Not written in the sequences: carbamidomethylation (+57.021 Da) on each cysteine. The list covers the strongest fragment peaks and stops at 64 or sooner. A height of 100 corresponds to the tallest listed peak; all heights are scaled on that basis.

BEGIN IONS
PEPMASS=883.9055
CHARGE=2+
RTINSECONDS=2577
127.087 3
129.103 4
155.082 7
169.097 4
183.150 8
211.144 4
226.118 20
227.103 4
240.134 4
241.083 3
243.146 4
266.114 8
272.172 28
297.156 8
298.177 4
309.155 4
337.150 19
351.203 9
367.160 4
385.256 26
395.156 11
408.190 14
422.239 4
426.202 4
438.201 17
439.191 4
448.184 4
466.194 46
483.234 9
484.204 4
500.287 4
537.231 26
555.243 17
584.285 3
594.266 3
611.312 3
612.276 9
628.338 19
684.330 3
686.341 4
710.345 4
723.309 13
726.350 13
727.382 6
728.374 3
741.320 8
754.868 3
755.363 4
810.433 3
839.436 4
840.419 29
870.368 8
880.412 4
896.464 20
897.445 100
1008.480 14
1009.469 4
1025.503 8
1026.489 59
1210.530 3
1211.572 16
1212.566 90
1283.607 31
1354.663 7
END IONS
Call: EEGPAAWEGPN[+0.9840]QDLPR (95%)
Chemical formula: C76H111N21O28 | Theoretical neutral mass: 1765.7907 Da | Share of listed intensity explained: 75% | Residues the ladder does not order: P4-A5, P10-N11, P15-R16
Annotated peaks: [(127.087, "GP-CO internal"), (155.082, "GP internal"), (169.097, "PA internal"), (183.150, "LP-CO internal"), (211.144, "LP internal"), (226.118, "GPA internal"), (240.134, "PAA internal"), (241.083, "b2-H2O"), (272.172, "y2"), (297.156, "GPAA internal"), (385.256, "y3"), (395.156, "b4-H2O"), (466.194, "b5-H2O"), (484.204, "b5"), (500.287, "y4"), (537.231, "b6-H2O"), (555.243, "b6"), (611.312, "y5-NH3"), (612.276, "PAAWEG internal"), (628.338, "y5"), (723.309, "b7-H2O"), (726.350, "y13 2+"), (741.320, "b7"), (754.868, "y14 2+"), (840.419, "y7"), (870.368, "b8"), (880.412, "y8-NH3"), (897.445, "y8"), (1008.480, "y9-H2O"), (1009.469, "y9-NH3"), (1026.489, "y9"), (1212.566, "y10"), (1283.607, "y11")]

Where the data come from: This sample is of Homo sapiens origin. The sample was digested using trypsin. Frag. method: HCD.